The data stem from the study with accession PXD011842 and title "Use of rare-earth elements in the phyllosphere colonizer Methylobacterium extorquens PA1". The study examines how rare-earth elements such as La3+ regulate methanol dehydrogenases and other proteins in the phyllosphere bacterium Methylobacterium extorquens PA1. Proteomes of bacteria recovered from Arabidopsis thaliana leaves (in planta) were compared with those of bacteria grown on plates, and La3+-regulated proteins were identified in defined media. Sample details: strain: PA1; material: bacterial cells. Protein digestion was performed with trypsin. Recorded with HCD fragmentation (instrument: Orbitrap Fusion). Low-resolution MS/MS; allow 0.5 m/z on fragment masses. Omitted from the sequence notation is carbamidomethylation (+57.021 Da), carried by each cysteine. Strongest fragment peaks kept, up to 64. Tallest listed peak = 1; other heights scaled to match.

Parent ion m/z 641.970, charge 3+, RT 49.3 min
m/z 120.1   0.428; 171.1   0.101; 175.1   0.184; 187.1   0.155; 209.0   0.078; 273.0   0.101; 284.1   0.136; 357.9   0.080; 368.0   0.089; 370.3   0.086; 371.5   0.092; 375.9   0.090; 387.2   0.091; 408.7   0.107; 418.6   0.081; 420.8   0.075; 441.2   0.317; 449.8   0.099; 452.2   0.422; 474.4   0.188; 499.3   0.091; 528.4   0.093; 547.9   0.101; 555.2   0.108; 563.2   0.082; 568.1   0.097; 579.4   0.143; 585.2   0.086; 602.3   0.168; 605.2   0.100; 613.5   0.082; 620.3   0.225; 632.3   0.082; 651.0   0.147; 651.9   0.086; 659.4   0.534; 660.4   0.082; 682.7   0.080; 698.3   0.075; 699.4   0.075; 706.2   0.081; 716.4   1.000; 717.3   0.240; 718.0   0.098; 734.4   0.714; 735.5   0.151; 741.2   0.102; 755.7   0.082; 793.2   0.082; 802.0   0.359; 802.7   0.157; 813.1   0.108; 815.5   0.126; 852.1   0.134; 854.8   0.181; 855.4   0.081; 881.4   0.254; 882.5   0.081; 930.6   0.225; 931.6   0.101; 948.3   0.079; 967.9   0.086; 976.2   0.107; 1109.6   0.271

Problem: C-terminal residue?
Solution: Arginine, i.e. R.

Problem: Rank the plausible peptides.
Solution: HAGGEPANFLDVGGGASPDR
Confidence in the match: secure

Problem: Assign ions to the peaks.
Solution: 120.1 = imm F, 175.1 = y1, 209.0 = b2, 368.0 = b8^2, 370.3 = y3-NH3, 387.2 = y3, 441.2 = b9^2, 452.2 = b5, 474.4 = y4, 602.3 = y6, 605.2 = b12^2, 620.3 = b7, 659.4 = y7, 660.4 = y7 iso1, 698.3 = y8-H2O, 699.4 = y8-NH3, 716.4 = y8, 734.4 = b8, 735.5 = b8 iso1, 815.5 = y9, 881.4 = b9, 882.5 = b9 iso1, 930.6 = y10, 931.6 = y10 iso1, 1109.6 = b11

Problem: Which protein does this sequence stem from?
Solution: Succinate--CoA ligase [ADP-forming] subunit beta (mtkA, A0A1S1P402), residues 278 to 297.

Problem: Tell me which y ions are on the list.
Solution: y1, y3, y4, y6, y7, y8, y9 and y10.

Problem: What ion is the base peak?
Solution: m/z 716.4 represents y8, namely the last 8 residues (GGGASPDR), charge 1+.